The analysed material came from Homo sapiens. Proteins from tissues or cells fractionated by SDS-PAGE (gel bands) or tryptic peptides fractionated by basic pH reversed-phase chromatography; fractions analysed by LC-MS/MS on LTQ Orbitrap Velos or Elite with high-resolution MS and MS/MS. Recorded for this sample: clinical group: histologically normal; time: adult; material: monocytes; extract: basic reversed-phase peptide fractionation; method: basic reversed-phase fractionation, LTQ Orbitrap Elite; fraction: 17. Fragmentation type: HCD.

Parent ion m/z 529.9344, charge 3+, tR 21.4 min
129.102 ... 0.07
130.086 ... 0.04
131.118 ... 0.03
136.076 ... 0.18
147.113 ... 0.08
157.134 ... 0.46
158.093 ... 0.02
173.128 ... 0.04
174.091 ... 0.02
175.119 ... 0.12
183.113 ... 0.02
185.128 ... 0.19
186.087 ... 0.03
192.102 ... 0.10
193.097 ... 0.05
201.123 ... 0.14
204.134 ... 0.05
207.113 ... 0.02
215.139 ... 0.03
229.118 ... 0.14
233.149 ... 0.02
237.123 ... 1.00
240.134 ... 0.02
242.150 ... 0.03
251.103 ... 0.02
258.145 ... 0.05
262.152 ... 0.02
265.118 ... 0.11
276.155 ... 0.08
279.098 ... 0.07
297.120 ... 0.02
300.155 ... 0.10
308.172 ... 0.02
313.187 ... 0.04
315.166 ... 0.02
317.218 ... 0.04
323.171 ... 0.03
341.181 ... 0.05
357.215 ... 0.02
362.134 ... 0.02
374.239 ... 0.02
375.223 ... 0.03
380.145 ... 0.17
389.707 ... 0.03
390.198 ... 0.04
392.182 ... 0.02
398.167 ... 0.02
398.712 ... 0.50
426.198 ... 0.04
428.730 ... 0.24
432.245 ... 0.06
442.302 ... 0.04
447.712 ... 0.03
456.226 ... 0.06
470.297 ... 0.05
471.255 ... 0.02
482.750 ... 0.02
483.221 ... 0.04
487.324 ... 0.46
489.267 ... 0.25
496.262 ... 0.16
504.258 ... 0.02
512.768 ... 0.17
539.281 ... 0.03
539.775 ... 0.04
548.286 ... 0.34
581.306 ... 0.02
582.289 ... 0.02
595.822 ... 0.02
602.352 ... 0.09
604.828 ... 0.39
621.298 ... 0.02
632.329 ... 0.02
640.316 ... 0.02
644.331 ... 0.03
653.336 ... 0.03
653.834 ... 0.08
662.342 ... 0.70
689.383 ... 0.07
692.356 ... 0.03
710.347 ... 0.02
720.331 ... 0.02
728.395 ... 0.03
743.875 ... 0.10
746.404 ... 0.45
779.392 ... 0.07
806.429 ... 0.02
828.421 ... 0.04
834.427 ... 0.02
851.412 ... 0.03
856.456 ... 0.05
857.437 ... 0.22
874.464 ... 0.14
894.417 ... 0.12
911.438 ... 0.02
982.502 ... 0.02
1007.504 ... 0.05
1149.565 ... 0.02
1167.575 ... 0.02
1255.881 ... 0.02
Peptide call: TYDLALDSGRPHSR - firm
Precursor error: +0.8 ppm | Explained intensity: 61% | From protein: Integrin alpha-M (ITGAM, P11215) | Taxon: Homo sapiens | Precursor neutral mass: 1586.781 Da
Peak assignments: 136.076 (imm Y) | 157.134 (LA-CO internal) | 158.093 (y1-NH3) | 175.119 (y1) | 185.128 (LA internal) | 201.123 (DL-CO internal) | 229.118 (DL internal) | 237.123 (a2) | 251.103 (YD-CO internal) | 262.152 (y2) | 265.118 (b2) | 279.098 (YD internal) | 300.155 (DLA internal) | 362.134 (b3-H2O) | 380.145 (b3) | 389.707 (y7-H2O 2+) | 390.198 (y7-NH3 2+) | 392.182 (YDL internal) | 398.712 (y7 2+) | 447.712 (y8-NH3 2+) | 456.226 (y8 2+) | 496.262 (y4) | 504.258 (y9-NH3 2+) | 512.768 (y9 2+) | 539.281 (y10-H2O 2+) | 539.775 (y10-NH3 2+) | 548.286 (y10 2+) | 595.822 (y11-H2O 2+) | 604.828 (y11 2+) | 653.336 (y12-H2O 2+) | 653.834 (y12-NH3 2+) | 662.342 (y12 2+) | 692.356 (y6-NH3) | 743.875 (y13 2+) | 779.392 (y7-NH3) | 894.417 (y8-NH3) | 911.438 (y8) | 1007.504 (y9-NH3)